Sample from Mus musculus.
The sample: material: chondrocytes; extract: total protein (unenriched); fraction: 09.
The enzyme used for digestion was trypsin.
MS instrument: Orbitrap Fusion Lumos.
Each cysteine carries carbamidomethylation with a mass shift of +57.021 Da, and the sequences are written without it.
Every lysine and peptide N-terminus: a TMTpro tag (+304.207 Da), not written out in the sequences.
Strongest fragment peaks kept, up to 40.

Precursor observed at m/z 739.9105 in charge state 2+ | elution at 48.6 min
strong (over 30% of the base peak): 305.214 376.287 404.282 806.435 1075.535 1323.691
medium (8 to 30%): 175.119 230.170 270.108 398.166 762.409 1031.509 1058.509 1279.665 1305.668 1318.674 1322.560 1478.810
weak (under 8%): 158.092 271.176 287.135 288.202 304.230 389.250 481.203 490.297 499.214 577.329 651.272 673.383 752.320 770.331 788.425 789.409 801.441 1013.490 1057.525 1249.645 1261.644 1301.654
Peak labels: 175.119 (y1+) | 288.202 (y2+) | 389.250 (y3+) | 490.297 (y4+) | 577.329 (y5+) | 806.435 (y7+) | 1075.535 (y10+) | 404.282 (b1+) | 673.383 (b4+) | 801.441 (b5+) | 158.092 (y1-NH3+) | 271.176 (y2-NH3+) | 788.425 (y7-H2O+) | 789.409 (y7-NH3+) | 1057.525 (y10-H2O+) | 1058.509 (y10-NH3+) | 376.287 (a1+) | 1478.810 (prec+) | 270.108 (int. PGD) | 398.166 (int. PGDQ) | 499.214 (int. PGDQT) | 305.214 (whole tag)
Suggested sequence: VPGDQTSTTIR
Assignment confidence: 0.99
Chemical formula: C56[13C]7H108N16[15N]2O22; Monoisotopic mass: 1477.8061 Da; Precursor mass error: +0.2 ppm; Cleavages seen: 8 of 10; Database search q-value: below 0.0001